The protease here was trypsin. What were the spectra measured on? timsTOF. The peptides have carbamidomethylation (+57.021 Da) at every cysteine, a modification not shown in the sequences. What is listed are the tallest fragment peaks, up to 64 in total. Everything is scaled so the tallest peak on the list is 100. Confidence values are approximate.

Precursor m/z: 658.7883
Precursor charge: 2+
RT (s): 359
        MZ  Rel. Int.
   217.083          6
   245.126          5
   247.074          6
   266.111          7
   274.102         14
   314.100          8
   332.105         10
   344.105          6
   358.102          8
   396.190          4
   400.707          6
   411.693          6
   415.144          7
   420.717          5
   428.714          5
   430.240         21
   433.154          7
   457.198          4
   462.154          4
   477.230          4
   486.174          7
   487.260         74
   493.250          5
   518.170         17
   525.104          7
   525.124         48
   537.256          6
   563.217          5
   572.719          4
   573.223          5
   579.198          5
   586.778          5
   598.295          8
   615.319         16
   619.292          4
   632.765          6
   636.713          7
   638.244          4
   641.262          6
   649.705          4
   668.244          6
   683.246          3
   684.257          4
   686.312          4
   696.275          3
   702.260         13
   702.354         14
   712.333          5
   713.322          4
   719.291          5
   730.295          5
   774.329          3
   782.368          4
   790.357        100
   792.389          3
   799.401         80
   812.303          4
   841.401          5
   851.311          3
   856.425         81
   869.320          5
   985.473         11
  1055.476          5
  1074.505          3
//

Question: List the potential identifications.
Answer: EDSEGPSQGPASR - secure, 99%

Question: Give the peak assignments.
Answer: 217.083: a2; 245.126: y2-NH3; 274.102: int(SEG); 314.100: b3-H2O; 332.105: b3; 428.714: y9 2+; 430.240: y4; 487.260: y5; 518.170: b5; 598.295: y6-NH3; 615.319: y6; 684.257: b7-H2O; 702.260: b7; 702.354: y7; 782.368: y8-NH3; 799.401: y8; 812.303: b8-H2O; 856.425: y9; 869.320: b9-H2O; 985.473: y10; 1055.476: y11-NH3

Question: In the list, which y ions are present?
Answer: y4, y5, y6, y7, y8, y9 and y10.

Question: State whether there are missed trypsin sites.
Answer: The peptide contains none.